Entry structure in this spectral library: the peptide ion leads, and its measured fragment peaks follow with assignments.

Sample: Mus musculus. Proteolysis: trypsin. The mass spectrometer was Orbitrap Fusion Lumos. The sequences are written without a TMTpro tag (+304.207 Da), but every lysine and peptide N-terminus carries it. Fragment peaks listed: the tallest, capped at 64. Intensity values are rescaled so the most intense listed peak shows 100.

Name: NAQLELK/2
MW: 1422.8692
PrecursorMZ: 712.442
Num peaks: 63
110.071 20
119.883 6
149.198 9
149.207 15
149.225 7
175.119 11
191.344 9
191.683 8
198.397 7
229.119 10
230.170 65
232.177 13
242.150 28
249.152 10
259.092 13
281.179 17
305.215 60 tag ion
321.210 30
323.226 18
326.935 9
330.214 43
333.211 11
333.236 10
345.400 11
376.252 29
388.289 31
391.262 13 a1
409.241 9
419.259 74 b1
451.321 81 y1
462.300 12 a2
478.774 12
490.295 28 b2
499.300 47
501.339 21
532.340 16
546.612 10
561.327 12
563.301 12
564.406 48 y2
618.354 67 b3
637.876 15
640.308 13
675.434 10 y3-H2O
691.070 12
693.450 38 y3
694.415 9
703.437 13 precursor-H2O²⁺
731.440 49 b4
806.531 25 y4
860.483 92 b5
934.587 13 y5
936.541 10
941.547 14
973.566 36 b6
991.581 15
1005.631 25 y6
1120.671 14
1198.667 19
1249.739 16
1262.745 34
1263.745 100
1359.796 92
Est. probability: 0.99

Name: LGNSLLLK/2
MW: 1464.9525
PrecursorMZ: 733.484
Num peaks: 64
110.071 13
120.081 17
136.076 7
173.150 5
175.119 10
228.195 6
230.170 52
232.177 7
233.180 17
283.139 6
303.177 8
305.215 52 tag ion
321.209 5
323.225 17
362.236 7
388.289 15
390.304 17 a1
404.286 4
418.299 48 b1
419.258 4
440.282 4
451.320 100 y1
475.321 10 b2
508.341 11
522.366 4
525.298 4
538.427 5
550.387 7
564.405 44 y2
575.575 4
579.377 6
589.364 21 b3
628.737 4
635.405 5
648.402 9 a4
654.346 4
658.384 5 b4-H2O
676.396 35 b4
677.489 32 y3
701.421 8
724.472 6 precursor-H2O²⁺
724.972 16 precursor-NH3²⁺
761.485 16 a5
771.471 5 b5-H2O
789.480 56 b5
790.572 12 y4
816.385 4
875.581 4
877.607 15 y5
894.553 5
902.563 64 b6
902.657 6
991.644 8 y6
1015.649 33 b7
1033.665 4
1048.668 28 y7
1161.753 11
1236.796 6
1246.719 4
1268.135 4
1288.805 10
1291.813 7
1304.824 23
1305.826 65
Est. probability: 0.99